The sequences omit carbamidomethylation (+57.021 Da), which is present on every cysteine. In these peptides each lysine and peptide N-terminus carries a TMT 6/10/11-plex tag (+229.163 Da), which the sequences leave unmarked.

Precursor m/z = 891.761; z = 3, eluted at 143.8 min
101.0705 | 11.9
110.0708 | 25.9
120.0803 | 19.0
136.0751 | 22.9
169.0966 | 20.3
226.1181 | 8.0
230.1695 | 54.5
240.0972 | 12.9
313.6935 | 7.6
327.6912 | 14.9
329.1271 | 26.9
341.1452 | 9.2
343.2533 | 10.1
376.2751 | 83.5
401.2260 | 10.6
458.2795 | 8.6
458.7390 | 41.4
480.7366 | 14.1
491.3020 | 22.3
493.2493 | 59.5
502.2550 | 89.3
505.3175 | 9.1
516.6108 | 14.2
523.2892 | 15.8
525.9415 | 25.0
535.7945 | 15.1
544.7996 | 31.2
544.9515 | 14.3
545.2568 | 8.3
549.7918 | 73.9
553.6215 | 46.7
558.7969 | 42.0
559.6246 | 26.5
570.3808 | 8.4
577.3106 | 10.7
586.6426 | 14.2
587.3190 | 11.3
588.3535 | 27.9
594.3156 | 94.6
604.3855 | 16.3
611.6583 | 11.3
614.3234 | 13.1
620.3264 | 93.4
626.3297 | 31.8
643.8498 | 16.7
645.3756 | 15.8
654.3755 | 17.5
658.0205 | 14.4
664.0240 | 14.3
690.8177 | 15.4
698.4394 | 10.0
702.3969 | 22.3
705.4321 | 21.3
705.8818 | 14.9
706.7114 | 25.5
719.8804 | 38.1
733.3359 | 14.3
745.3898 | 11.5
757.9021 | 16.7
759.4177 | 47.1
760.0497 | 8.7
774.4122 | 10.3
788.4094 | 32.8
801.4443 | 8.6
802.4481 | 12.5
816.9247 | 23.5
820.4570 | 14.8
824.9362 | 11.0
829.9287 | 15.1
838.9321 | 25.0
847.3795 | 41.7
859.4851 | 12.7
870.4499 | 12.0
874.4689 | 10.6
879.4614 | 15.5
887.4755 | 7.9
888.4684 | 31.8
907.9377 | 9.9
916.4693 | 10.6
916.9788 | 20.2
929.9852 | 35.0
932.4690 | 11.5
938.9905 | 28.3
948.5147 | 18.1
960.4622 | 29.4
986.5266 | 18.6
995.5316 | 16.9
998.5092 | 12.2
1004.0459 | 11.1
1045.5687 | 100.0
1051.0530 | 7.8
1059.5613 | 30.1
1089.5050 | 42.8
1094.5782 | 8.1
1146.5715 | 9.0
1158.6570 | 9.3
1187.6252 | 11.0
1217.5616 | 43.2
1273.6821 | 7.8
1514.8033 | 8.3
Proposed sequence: IDCDNLEQYFMQQGGGPDK
Est. probability: 99%
Alternatives: none
Mods: only the fixed ones
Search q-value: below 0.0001
Protein: ATP-dependent RNA helicase (DDX1, A0ABI7X6H9)
Location: 517-535
Residues whose order the peaks leave open: C3-D4, Y9-F10, M11-Q12
Fragment assignments: y1 at 376.2751, whole tag at 230.1695, y6 at 759.4177, b8 at 1217.5616, b7 at 1089.5050, b5 at 847.3795, b6 at 960.4622, y3 at 588.3535, imm(Y) at 136.0751, y5 at 702.3969, y2 at 491.3020, imm(F) at 120.0803, y4 at 645.3756, b4 at 733.3359, y8-NH3 at 998.5092, y7-NH3 at 870.4499, imm(Q) at 101.0705, a6 at 932.4690, b1 at 343.2533, y9 at 1146.5715, b2 at 458.2795, y7 at 887.4755

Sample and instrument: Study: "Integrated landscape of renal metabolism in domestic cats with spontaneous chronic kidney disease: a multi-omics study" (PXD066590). The sample was sourced from Felis catus. The sample: material: kidney cortex. Digestion enzyme: trypsin. Recorded on Orbitrap Fusion Lumos.